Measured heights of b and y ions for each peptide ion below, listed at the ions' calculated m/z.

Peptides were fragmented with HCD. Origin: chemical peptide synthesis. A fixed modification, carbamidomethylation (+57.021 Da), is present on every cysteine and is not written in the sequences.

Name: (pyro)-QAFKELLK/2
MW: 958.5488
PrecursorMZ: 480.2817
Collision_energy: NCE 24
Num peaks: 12
147.113 100 y1
260.197 30 y2
315.713 9 y5^2
373.281 24 y3
389.247 35 y6^2
458.240 10 b4
502.324 43 y4
587.282 28 b5
630.419 17 y5
700.366 48 b6
777.487 4 y6
813.451 76 b7

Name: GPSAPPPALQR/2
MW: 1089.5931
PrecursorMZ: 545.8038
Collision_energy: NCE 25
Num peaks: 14
155.081 5 b2
175.119 2 y1
242.114 6 b3
313.151 23 b4
341.206 4 y6^2
389.732 78 y7^2
410.203 4 b5
425.251 4 y8^2
517.293 3 y10^2
584.352 3 y5
681.404 17 y6
778.457 100 y7
849.494 5 y8
936.526 8 y9

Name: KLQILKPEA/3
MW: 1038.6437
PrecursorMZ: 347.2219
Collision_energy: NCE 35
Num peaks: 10
185.626 6 b3^2
219.098 4 y2
242.186 33 b2
316.150 100 y3
370.245 56 b3
411.284 1 b7^2
444.245 39 y4
483.329 19 b4
557.329 9 y5
596.413 6 b5

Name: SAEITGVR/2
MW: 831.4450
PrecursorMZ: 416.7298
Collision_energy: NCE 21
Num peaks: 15
159.076 81 b2
175.119 11 y1
216.632 7 y4^2
273.174 1 y5^2
274.187 3 y2
288.119 60 b3
331.209 36 y3
337.695 9 y6^2
373.214 13 y7^2
401.203 12 b4
432.257 95 y4
502.251 5 b5
545.341 76 y5
674.383 100 y6
745.420 3 y7

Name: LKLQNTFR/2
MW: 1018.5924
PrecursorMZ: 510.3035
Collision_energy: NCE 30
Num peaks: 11
175.119 4 y1
242.186 16 b2
322.187 2 y2
355.270 7 b3
389.714 1 y6^2
423.235 3 y3
453.761 41 y7^2
537.278 13 y4
665.337 34 y5
778.421 100 y6
906.516 4 y7

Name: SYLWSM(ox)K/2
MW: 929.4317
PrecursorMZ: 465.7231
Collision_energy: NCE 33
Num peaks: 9
147.113 40 y1
251.103 100 b2
294.148 32 y2
340.675 6 y5^2
364.187 8 b3
381.180 91 y3
567.260 95 y4
680.344 94 y5
843.407 2 y6